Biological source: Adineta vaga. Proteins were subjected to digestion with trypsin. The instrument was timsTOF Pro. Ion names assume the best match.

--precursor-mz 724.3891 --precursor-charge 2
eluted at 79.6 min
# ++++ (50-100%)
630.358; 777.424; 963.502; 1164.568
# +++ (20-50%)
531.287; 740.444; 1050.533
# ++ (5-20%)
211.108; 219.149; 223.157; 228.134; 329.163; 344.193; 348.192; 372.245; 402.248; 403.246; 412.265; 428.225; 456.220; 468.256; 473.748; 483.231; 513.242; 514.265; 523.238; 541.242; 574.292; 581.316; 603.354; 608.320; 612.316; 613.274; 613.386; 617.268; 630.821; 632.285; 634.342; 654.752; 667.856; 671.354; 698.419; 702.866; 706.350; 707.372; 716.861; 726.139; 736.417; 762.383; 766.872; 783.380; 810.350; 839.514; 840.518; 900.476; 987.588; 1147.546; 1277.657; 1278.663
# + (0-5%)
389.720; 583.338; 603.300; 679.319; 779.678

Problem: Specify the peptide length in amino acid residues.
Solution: Peptide length = 12 residues.

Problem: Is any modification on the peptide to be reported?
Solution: The answer is no.

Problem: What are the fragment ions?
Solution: 402.248 y3 +VQR; 531.287 y4 +E; 630.358 y5 +V; 777.424 y6 +F; 963.502 y7 +W; 1050.533 y8 +S; 1164.568 y9 +N; 1277.657 y10 +L; 671.354 b6; 514.265 y4-NH3; 473.748 y7-NH3++; 1147.546 y9-NH3; 630.821 y10-NH3++; 900.476 b8-NH3; 228.134 internal LN; 1278.663 y10 iso1

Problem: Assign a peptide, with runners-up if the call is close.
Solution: GLLNSWFVEVQR (high, 99%)

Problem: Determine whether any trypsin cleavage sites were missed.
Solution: Missed cleavages: none.

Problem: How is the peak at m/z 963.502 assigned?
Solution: The peak at m/z 963.502 is y7: the last 7 residues (WFVEVQR), charge 1+.